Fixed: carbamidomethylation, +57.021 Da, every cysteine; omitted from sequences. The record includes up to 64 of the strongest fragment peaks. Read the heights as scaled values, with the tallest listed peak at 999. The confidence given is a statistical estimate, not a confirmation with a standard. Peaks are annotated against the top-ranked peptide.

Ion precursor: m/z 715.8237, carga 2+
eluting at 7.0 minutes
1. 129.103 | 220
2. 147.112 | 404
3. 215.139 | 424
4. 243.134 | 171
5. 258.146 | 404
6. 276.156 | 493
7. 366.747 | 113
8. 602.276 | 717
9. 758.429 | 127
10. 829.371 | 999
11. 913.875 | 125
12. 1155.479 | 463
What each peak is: 147.112 = y_1 +K, 276.156 = y_2 +E, 602.276 = y_5 +PND, 243.134 = b_2 +LE, 829.371 = b_7, 1155.479 = b_10 +PND, 129.103 = y_1-H2O, 258.146 = y_2-H2O, 215.139 = a_2
Potential peptides:
1) LEEEGRDPNDEK, probability 90%
Modified residues: none; Chemical formula: C57H91N17O26; Theoretical neutral mass: 1429.6321 Da; Precursor error: +0.5 ppm; Bonds covered: 4 of 11; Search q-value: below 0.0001; From protein: Long-chain-fatty-acid CoA ligase (MXAN_1528, Q1DC43); Taxon: Myxococcus xanthus; Neutral mass: 1429.633 Da; Residues whose order the peaks leave open: L1-E2, E3-D7, P8-D10

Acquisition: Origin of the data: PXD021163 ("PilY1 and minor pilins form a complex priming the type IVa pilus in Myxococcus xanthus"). This sample is of Myxococcus xanthus DK 1622 origin. Proteolysis: trypsin. Note that the instrument was Q Exactive.